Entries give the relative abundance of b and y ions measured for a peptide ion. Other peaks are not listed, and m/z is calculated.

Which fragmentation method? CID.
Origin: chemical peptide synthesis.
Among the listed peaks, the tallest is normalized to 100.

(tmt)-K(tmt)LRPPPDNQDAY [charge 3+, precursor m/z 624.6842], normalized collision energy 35
253.118: 3 y2
428.810: 26 b3++
574.389: 3 b6++
610.247: 15 y5
631.903: 68 b7++
688.924: 15 b8++
752.954: 21 b9++
810.467: 94 b10++
845.986: 100 b11++
856.613: 3 b3
1016.432: 6 y9

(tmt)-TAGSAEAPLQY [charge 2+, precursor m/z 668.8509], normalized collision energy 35
310.140: 4 y2
520.277: 52 y4
546.308: 1 b4
591.314: 10 y5
617.346: 3 b5
720.356: 2 y6
746.388: 16 b6
817.425: 100 b7
1027.562: 11 b9

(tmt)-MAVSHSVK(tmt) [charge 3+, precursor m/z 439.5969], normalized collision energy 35
281.692: 1 y3++
350.221: 20 y4++
361.211: 2 b1
376.276: 55 y1
378.207: 57 b5++
393.737: 3 y5++
421.723: 92 b6++
432.248: 6 b2
471.257: 11 b7++
475.344: 63 y2
478.790: 2 y7++
531.316: 20 b3
562.376: 100 y3
618.348: 53 b4
699.435: 1 y4
755.407: 2 b5

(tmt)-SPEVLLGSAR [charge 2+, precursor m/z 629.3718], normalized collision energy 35
246.156: 1 y2
317.202: 40 b1
333.188: 1 y3
390.210: 6 y4
471.274: 1 y9++
503.294: 6 y5
543.298: 27 b3
616.378: 9 y6
642.366: 20 b4
715.446: 28 y7
755.450: 33 b5
844.489: 2 y8
868.534: 21 b6
925.556: 10 b7
941.541: 100 y9
1012.588: 8 b8
1083.625: 8 b9